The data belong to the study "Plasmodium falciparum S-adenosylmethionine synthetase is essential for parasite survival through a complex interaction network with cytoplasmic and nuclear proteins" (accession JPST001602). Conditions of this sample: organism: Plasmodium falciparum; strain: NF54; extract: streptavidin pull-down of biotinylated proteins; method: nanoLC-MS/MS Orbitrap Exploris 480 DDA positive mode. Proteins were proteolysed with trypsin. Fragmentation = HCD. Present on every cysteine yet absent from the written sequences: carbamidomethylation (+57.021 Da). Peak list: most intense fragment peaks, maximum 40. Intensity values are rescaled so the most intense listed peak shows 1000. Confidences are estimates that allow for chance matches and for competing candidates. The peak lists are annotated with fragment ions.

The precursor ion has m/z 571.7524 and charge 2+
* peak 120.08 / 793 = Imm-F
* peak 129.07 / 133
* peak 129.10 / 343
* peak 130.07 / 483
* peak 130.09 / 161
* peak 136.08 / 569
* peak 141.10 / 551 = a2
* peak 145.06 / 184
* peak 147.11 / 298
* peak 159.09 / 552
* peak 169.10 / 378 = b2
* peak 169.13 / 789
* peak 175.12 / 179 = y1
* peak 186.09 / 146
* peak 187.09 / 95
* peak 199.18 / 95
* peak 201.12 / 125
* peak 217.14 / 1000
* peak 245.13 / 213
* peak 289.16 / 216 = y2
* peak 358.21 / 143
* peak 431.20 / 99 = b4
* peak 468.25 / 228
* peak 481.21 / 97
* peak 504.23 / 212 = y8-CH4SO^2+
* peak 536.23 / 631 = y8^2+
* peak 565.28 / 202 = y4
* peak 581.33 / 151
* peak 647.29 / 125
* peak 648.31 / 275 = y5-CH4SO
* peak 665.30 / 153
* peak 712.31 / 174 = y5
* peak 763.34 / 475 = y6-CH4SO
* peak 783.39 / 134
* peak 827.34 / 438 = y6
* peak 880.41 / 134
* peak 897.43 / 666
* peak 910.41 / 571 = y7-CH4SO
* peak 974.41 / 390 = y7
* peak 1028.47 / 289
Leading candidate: APFDM(+15.99)FENR (near certain)
Chemical formula: C50H71N13O16S
Explained intensity: 43%
Bonds covered: 7 of 8
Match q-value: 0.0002
Observed mass: 1141.490 Da
Order not shown by the fragments: F6-E7